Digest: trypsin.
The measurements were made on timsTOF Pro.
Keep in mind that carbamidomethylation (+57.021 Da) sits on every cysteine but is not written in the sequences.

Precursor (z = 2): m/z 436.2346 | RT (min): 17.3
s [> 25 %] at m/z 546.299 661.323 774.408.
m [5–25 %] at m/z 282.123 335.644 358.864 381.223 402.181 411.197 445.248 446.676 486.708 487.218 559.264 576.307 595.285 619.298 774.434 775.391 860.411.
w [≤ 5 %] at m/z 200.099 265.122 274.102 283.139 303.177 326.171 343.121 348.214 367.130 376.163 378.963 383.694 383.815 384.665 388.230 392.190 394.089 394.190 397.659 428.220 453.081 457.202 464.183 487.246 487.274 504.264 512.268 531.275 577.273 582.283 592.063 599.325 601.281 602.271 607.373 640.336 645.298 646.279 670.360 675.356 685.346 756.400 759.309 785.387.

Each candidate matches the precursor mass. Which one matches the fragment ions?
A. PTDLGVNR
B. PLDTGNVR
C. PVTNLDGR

Option B. For the b and y ions, the match counts are 3 for A, 6 for B and 2 for C.

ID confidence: 0.99
Identified fragments: internal-DTG = 274.102 | b3 = 326.171 | y3 = 388.230 | y4-NH3 = 428.220 | y4 = 445.248 | y5 = 546.299 | y6 = 661.323 | y7-H2O = 756.400 | y7 = 774.408